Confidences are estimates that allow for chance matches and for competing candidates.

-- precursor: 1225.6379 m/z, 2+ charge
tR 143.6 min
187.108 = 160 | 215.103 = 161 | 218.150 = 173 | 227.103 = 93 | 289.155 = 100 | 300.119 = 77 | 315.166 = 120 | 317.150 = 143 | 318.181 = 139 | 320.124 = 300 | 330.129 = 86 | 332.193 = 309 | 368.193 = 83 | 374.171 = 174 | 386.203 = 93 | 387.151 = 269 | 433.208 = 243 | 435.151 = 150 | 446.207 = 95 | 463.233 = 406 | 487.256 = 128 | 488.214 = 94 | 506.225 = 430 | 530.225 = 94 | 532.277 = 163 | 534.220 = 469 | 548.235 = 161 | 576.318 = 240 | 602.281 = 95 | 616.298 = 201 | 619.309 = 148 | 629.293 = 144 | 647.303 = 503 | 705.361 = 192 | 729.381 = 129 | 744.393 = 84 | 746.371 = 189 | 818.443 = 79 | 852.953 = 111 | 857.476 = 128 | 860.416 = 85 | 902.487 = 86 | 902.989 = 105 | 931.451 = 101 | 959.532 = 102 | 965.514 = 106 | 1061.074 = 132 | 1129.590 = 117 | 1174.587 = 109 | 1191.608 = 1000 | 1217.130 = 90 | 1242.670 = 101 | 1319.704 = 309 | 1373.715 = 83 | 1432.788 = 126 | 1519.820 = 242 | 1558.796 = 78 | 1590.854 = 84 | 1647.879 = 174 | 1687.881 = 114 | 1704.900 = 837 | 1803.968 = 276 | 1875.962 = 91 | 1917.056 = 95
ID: DVDGFLVGGASLKPEFIEIMNAK
Match confidence: confident
Monoisotopic mass: 2449.2563 Da
Mass error: +2.0 ppm
Intensity explained: 84%
Cleavages seen: 19 of 22
Protein: Triosephosphate isomerase (tpi1b, A0A8P4KHR7)
Position in protein: 228-250
Observed mass: 2449.261 Da
Residues the ladder does not order: D1-V2, P14-E15, A22-K23
Annotated peaks:
| m/z | ion |
|---|---|
| 187.108 | a(2) |
| 215.103 | b(2) |
| 218.150 | y(2) |
| 227.103 | int(PE) |
| 315.166 | y(3)-NH3 |
| 318.181 | int(GFL) |
| 320.124 | int(DGF) |
| 330.129 | b(3) |
| 332.193 | y(3) |
| 374.171 | int(PEF) |
| 387.151 | b(4) |
| 433.208 | int(DGFL) |
| 446.207 | y(4)-NH3 |
| 463.233 | y(4) |
| 487.256 | int(PEFI) |
| 488.214 | int(EIMN) |
| 506.225 | a(5) |
| 534.220 | b(5) |
| 576.318 | y(5) |
| 616.298 | int(PEFIE) |
| 619.309 | a(6) |
| 629.293 | b(6)-H2O |
| 647.303 | b(6) |
| 705.361 | y(6) |
| 729.381 | int(PEFIEI) |
| 746.371 | b(7) |
| 818.443 | y(7) |
| 852.953 | y(16)++ |
| 860.416 | b(9) |
| 902.487 | y(17)++ |
| 902.989 | y(17)++ isotope |
| 931.451 | b(10) |
| 965.514 | y(8) |
| 1061.074 | y(20)++ |
| 1174.587 | y(10)-NH3 |
| 1191.608 | y(10) |
| 1217.130 | precursor-NH3++ |
| 1319.704 | y(11) |
| 1432.788 | y(12) |
| 1519.820 | y(13) |
| 1590.854 | y(14) |
| 1647.879 | y(15) |
| 1687.881 | y(16)-NH3 |
| 1704.900 | y(16) |
| 1803.968 | y(17) |
| 1917.056 | y(18) |

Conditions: Origin (species): Dicentrarchus labrax. Sample details: material: liver; time: 85 days of feeding. Enzyme used for proteolysis: trypsin. Acquisition was done on Q Exactive.